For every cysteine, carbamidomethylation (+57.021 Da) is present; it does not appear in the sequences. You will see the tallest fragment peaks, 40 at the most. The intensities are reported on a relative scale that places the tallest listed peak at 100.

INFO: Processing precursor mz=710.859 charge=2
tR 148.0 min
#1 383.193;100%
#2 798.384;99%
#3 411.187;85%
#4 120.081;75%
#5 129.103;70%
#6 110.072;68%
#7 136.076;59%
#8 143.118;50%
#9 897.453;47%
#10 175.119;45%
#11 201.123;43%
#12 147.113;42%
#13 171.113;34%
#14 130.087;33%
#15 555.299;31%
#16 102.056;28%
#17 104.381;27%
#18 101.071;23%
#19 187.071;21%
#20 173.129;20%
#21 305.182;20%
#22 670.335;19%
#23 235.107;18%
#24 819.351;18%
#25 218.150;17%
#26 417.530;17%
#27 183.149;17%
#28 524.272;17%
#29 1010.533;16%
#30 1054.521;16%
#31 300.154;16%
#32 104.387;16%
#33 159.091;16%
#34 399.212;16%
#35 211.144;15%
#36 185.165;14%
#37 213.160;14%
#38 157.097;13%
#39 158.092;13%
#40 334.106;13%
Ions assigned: y1 = 175.119; y3 = 399.212; y5 = 555.299; y6 = 670.335; y8 = 798.384; y9 = 897.453; y10 = 1010.533; b4 = 411.187; b5 = 524.272; y1-NH3 = 158.092; a4 = 383.193; internal ADI = 300.154; immonium Q = 101.071; immonium H = 110.072
Ranked matches:
1. [Gln->pyro-Glu]-QADILVGADGVHSR, 0.99
Elemental formula: C60H97N19O21
Share of listed intensity explained: 45%
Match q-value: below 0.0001
Protein: Monooxygenase (BB2778, A0A0H3LTN8)
Position in protein: 156-169
Protein's organism: Bordetella bronchiseptica
Precursor neutral mass: 1419.703 Da
Residues whose order the peaks leave open: Q1-I4, G7-A8, G10-V11, H12-S13

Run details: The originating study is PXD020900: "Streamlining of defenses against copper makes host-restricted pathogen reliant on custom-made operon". Origin (species): Bordetella bronchiseptica. Experimental condition: material: cells; medium: Stainer-Scholte medium. Proteins were proteolysed with trypsin. The instrument was Q Exactive.